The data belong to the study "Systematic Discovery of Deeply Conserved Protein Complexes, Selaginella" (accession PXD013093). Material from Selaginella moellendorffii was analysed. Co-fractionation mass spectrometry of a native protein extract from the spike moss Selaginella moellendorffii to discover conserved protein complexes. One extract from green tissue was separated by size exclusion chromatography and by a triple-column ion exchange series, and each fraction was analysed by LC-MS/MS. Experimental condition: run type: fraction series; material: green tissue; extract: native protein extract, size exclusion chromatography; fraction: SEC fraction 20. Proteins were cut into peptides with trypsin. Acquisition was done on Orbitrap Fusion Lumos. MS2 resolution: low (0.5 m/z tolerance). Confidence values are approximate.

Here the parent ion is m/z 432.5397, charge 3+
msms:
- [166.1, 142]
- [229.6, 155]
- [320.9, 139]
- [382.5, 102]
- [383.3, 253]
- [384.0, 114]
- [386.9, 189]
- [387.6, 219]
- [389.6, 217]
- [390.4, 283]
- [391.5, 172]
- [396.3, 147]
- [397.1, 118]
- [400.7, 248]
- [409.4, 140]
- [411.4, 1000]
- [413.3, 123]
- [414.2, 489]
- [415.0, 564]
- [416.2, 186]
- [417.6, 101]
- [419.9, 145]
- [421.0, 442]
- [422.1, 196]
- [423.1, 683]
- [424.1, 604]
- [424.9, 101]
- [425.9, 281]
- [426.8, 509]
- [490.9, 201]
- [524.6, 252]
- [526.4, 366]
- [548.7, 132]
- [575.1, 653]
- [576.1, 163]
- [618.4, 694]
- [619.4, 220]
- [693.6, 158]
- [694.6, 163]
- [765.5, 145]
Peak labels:
409.4,y3+ +YAR
524.6,y4+ +D
575.1,y10++
384.0,y10+++
386.9,b7++
426.8,precursor-H2O+++
First choice: M(ox)PAAQKEDYAR
Certainty: firm, 99%
Modifications: oxidation on M1; Bond coverage: 3 of 10; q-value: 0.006